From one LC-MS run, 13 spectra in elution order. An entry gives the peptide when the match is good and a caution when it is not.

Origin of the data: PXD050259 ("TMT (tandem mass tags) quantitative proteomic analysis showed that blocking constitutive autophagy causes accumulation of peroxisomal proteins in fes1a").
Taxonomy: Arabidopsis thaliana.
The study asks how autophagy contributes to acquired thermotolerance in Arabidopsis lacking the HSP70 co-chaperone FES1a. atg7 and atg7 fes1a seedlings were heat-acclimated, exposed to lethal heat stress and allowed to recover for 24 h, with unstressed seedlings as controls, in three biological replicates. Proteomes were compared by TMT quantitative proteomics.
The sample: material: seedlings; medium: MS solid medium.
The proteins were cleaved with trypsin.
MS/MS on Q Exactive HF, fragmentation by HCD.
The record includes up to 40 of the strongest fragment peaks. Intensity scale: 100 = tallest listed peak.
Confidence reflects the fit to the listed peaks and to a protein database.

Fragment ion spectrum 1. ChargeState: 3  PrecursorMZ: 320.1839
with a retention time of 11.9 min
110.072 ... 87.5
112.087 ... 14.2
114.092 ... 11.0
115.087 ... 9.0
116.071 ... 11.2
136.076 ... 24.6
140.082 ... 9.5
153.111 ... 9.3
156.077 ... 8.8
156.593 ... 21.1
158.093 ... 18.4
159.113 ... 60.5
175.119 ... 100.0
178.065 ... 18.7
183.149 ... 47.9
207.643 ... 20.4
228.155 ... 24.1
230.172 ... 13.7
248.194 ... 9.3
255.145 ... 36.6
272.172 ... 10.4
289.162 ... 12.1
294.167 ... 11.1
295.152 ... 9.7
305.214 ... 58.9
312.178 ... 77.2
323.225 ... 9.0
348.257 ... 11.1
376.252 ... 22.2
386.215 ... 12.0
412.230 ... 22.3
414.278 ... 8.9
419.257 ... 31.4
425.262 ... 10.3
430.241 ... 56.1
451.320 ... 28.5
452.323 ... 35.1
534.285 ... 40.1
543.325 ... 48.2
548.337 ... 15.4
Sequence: none found
Precursor neutral mass: 957.530 Da

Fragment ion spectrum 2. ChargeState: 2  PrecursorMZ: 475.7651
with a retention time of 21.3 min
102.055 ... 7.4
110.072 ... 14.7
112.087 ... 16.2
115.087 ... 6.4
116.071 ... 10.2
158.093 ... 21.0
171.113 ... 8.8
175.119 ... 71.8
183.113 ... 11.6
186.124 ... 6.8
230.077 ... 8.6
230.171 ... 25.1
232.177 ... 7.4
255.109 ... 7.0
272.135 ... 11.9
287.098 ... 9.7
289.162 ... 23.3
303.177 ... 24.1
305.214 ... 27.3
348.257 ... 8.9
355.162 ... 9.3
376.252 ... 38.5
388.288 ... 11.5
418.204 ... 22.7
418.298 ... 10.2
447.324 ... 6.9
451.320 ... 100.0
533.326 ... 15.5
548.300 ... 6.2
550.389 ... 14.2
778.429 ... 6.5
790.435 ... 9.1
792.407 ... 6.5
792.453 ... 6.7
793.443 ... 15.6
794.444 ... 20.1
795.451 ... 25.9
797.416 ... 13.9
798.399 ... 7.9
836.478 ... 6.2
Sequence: unassigned
Precursor neutral mass: 949.516 Da

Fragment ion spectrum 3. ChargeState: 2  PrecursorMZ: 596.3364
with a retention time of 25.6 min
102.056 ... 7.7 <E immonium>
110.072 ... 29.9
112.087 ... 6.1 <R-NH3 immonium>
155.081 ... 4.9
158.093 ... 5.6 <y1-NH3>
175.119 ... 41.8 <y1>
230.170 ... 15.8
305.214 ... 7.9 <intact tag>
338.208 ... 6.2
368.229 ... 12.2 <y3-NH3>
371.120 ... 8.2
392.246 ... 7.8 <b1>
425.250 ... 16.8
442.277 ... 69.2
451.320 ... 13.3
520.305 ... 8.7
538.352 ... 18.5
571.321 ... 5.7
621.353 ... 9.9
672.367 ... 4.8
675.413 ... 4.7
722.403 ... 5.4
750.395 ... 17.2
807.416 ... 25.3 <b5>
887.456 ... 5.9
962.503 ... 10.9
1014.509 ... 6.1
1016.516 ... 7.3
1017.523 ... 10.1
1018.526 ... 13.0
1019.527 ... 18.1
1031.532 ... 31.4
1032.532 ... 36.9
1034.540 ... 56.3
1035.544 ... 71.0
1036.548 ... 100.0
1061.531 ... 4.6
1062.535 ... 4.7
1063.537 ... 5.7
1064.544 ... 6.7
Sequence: [+304.2071]-SANETLPR
Assignment confidence: 50%
Competing matches: another sequence or form [50%]
Precursor neutral mass: 1190.658 Da

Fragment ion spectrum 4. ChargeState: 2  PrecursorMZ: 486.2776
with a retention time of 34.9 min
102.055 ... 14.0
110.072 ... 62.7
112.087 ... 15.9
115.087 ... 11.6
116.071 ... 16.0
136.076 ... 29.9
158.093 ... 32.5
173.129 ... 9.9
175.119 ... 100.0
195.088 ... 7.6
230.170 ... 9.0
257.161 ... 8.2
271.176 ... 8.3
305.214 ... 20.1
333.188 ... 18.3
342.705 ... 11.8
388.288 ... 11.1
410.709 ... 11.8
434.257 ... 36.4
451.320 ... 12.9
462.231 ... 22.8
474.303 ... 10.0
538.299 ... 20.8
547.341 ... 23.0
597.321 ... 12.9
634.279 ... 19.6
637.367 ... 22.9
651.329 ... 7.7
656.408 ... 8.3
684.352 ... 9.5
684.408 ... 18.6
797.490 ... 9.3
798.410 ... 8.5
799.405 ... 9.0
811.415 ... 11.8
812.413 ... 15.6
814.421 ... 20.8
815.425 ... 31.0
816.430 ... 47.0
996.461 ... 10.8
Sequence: none found
Precursor neutral mass: 970.541 Da

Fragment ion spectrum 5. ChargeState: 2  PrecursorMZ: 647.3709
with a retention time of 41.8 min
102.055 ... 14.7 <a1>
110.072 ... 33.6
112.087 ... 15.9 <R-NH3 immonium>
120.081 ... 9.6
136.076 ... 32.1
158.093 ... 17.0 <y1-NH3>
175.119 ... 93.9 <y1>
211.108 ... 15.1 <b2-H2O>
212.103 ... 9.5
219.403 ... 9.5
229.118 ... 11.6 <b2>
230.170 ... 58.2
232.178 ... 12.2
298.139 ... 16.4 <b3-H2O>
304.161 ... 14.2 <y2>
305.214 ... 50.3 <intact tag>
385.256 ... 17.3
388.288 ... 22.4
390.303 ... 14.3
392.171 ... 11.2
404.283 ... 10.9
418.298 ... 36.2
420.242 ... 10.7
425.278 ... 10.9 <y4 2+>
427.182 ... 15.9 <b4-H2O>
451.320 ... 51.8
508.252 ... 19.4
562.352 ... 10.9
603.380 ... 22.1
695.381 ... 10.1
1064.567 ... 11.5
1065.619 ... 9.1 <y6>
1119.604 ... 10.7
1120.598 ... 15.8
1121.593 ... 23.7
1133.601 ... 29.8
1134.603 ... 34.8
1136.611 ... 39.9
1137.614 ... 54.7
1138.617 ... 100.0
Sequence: [+42.0106]-SVSELK[+304.2071]ER
Assignment confidence: 70%
Competing matches: another sequence or form [30%]
Precursor neutral mass: 1292.727 Da

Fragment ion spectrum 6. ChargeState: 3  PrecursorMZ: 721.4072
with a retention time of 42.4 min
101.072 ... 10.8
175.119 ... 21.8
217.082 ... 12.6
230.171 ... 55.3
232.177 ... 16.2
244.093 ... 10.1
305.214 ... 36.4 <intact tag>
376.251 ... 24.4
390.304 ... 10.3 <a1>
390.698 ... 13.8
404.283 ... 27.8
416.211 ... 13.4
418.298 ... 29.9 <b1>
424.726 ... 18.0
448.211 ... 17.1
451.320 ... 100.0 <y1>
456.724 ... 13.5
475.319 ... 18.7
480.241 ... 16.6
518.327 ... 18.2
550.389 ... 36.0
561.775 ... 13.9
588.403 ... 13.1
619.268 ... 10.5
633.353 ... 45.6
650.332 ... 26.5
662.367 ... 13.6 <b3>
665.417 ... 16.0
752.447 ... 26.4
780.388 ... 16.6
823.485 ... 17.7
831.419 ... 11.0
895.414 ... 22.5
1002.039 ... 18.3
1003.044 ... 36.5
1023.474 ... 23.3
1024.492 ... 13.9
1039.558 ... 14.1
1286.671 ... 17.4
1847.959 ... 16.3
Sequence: [+304.2071]-LEDETEEEK[+304.2071]K[+304.2071]
Assignment confidence: 40%
Competing matches: another sequence or form [60%]
Precursor neutral mass: 2161.200 Da
Likely also present: [+304.2071]-VNDM[+15.9949]DQVSEASDVK[+304.2071], charge 3, m/z 721.04; its peaks: 518.327 b2 | 550.389 y2 | 633.353 b3 | 665.417 y3 | 752.447 y4 | 780.388 b4 | 823.485 y5 | 895.414 b5 | 1023.474 b6 | 1039.558 y7

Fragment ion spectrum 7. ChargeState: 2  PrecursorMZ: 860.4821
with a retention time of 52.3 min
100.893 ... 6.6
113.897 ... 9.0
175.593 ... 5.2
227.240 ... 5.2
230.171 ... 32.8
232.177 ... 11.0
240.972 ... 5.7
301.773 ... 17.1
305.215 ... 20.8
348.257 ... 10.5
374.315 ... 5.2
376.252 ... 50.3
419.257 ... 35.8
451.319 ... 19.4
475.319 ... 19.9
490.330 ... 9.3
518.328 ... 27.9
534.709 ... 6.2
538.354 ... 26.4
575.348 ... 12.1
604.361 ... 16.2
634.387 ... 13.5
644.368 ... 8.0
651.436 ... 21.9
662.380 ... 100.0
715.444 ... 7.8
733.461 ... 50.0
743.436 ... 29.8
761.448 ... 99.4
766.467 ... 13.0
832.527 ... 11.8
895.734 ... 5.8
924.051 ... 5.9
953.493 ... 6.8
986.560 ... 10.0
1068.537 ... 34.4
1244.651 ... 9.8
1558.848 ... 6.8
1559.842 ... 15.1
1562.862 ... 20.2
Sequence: not identified
Precursor neutral mass: 1718.950 Da

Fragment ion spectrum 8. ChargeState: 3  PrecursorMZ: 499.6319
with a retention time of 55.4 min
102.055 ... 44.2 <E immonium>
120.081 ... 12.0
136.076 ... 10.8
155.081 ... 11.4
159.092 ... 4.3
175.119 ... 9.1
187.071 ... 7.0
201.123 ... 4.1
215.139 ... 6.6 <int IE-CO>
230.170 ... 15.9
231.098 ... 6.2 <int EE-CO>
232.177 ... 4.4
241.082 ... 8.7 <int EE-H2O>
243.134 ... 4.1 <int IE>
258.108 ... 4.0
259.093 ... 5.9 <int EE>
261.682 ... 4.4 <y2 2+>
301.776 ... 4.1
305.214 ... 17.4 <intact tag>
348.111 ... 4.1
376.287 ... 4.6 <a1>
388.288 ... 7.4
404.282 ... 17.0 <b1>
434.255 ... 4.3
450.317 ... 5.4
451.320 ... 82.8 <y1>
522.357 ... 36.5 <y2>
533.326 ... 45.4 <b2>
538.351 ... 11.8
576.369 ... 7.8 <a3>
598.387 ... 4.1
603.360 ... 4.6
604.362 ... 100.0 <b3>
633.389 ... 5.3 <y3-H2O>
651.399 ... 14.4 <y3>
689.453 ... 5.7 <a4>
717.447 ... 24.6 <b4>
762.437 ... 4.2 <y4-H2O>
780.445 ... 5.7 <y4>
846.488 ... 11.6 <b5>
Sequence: [+304.2071]-VEAIEEAK[+304.2071]
Assignment confidence: 98%
Competing matches: nothing close
Molecular formula: C54[13C]14H115N11[15N]4O21
Precursor mass error: -0.3 ppm
Cleavages seen: 7 of 7
Precursor neutral mass: 1495.874 Da

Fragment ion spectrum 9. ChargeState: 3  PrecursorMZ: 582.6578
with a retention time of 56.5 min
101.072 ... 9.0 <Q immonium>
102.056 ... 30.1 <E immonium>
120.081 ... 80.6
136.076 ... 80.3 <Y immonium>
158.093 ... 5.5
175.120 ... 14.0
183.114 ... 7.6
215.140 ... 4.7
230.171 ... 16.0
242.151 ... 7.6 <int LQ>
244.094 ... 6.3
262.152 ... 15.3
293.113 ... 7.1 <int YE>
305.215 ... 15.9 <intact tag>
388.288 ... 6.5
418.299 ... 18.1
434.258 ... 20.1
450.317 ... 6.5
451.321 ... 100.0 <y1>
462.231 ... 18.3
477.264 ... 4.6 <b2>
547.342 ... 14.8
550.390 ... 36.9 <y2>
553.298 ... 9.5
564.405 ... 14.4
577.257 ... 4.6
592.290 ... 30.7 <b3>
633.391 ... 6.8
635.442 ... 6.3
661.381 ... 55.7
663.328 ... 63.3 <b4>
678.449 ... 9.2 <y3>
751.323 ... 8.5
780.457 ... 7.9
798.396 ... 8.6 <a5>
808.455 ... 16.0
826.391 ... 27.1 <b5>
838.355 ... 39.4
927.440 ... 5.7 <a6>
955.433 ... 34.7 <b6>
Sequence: [+304.2071]-GDDAYELQVK[+304.2071]
Assignment confidence: 98%
Competing matches: nothing close
Molecular formula: C65[13C]14H126N14[15N]4O25
Precursor mass error: +1.3 ppm
Cleavages seen: 8 of 9
Precursor neutral mass: 1744.952 Da
Likely also present: [+304.2071]-ELNFVSSSDAESR, charge 3, m/z 582.30; its peaks: 175.120 y1 | 262.152 y2 | 462.231 y4 | 547.342 b2 | 577.257 y5 | 661.381 b3 | 751.323 y7 | 808.455 b4 | 838.355 y8

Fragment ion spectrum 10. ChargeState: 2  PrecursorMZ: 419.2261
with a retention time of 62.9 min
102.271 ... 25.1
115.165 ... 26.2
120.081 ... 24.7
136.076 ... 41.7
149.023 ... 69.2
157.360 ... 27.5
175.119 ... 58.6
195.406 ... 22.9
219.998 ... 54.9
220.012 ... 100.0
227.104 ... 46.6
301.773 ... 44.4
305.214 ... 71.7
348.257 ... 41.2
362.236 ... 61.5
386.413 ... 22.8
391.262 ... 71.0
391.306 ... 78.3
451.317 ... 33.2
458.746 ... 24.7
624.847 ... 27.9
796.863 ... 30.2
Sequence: unknown
Precursor neutral mass: 836.438 Da

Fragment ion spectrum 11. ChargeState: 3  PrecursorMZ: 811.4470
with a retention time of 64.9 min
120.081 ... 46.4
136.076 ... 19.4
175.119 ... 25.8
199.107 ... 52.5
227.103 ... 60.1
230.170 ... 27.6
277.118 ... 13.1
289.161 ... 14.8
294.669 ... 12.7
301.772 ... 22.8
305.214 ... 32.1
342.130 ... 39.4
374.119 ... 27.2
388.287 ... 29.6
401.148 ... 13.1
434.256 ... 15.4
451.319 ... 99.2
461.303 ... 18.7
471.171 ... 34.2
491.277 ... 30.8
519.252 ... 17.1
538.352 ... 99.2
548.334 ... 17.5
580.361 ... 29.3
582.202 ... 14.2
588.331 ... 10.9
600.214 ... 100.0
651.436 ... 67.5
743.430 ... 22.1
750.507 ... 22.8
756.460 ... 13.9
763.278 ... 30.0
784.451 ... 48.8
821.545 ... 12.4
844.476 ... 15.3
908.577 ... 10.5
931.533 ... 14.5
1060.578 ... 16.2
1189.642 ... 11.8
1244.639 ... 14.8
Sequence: unknown
Precursor neutral mass: 2431.319 Da

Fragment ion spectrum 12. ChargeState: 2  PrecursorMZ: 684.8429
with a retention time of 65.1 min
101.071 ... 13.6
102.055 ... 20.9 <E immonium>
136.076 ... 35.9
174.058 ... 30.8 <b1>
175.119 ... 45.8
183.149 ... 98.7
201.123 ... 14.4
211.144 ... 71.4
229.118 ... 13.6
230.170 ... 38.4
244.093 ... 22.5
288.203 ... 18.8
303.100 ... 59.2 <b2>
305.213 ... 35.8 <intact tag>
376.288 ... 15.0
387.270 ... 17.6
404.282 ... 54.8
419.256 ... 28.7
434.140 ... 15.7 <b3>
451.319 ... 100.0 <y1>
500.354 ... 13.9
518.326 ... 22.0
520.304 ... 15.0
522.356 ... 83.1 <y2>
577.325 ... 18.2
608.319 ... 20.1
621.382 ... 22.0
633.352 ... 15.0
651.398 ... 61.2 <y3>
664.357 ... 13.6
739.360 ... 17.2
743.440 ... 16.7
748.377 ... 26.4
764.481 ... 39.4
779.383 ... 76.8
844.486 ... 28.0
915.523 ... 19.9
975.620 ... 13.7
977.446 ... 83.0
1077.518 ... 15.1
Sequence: [+42.0106]-MEMVNAEAK[+304.2071]
Assignment confidence: 75%
Competing matches: another sequence or form [25%]
Precursor neutral mass: 1367.671 Da
Likely also present: [+304.2071]-NTGSDLDQATNELVIR, charge 3, m/z 684.03; its peaks: 175.119 y1 | 288.203 y2 | 387.270 y3 | 500.354 y4 | 520.304 b2 | 577.325 b3 | 664.357 b4 | 743.440 y6 | 779.383 b5 | 844.486 y7 | 915.523 y8

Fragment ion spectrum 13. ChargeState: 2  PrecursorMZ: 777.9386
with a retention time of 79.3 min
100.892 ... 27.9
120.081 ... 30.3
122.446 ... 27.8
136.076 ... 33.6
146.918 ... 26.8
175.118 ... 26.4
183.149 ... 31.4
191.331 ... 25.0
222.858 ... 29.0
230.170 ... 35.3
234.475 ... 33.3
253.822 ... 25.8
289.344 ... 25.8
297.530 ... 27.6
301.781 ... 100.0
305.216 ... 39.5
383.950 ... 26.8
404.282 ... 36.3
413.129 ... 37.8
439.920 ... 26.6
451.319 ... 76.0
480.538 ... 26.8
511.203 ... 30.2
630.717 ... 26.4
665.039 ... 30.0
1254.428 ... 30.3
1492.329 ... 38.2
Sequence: unassigned
Precursor neutral mass: 1553.863 Da